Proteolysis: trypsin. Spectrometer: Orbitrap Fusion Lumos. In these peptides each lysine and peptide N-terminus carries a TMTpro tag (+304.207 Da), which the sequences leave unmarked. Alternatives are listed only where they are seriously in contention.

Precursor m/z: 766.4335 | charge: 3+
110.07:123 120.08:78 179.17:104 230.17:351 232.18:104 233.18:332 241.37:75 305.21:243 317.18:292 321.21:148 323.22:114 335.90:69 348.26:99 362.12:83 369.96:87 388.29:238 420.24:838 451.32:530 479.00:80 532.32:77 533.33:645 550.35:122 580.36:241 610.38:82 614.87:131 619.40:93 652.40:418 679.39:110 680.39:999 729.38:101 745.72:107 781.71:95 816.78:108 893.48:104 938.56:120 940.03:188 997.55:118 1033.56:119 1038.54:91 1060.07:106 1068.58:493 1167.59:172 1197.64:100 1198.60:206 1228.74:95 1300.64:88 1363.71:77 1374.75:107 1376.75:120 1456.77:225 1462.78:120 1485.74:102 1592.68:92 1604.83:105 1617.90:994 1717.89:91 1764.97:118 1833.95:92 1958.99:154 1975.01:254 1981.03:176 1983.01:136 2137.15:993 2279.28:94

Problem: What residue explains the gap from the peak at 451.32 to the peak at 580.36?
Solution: The residue matching the gap of 129.04 is glutamate (E), residue mass 129.04.

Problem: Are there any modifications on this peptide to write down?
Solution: No, none.

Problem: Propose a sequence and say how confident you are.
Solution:
1. DLFPYEESKEK (confident, 99%)

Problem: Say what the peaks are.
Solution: 120.08 = immonium F, 305.21 = intact tag, 420.24 = b1, 451.32 = y1, 533.33 = b2, 550.35 = y4++, 580.36 = y2, 614.87 = y5++, 652.40 = a3, 679.39 = y6++, 680.39 = b3, 1038.54 = int PYEESK, 1198.60 = b7, 1228.74 = y5, 1617.90 = y8, 1764.97 = y9

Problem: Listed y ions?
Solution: y1, y2, y4, y5, y6, y8 and y9.

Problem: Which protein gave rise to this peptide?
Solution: Hepatoma-derived growth factor (Hdgf, P51859), residues 62 to 72.

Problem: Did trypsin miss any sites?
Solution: Yes, 1: after K9.

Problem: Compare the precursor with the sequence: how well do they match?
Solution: Error in ppm: +0.6 (calculated m/z 766.4330).